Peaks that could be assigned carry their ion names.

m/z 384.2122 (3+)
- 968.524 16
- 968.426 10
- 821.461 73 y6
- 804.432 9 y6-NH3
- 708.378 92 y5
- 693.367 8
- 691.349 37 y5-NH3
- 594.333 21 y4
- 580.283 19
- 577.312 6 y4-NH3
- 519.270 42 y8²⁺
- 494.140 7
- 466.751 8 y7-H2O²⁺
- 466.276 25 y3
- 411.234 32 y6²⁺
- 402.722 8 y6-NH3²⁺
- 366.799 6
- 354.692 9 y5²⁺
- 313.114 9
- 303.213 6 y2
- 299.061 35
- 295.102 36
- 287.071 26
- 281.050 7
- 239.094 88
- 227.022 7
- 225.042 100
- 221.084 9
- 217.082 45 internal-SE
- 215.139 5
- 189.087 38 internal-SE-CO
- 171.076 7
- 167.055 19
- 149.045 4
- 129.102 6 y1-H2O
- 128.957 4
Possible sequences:
- ISELNQYRK (very high)
Mods: none; Mass error: +0.5 ppm; Protein match: Eukaryotic initiation factor 4E (SS50377_12448, V6LT79); Protein positions: 196-204; Organism: Spironucleus salmonicida; Residues the ladder does not order: S2-E3, R8-K9

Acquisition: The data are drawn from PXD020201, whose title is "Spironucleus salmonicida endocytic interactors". Sample species: Spironucleus salmonicida. Conditions of this sample: extract: native anti-HA co-immunoprecipitation eluate. The proteins underwent trypsin digestion. The data come from Orbitrap Fusion Lumos.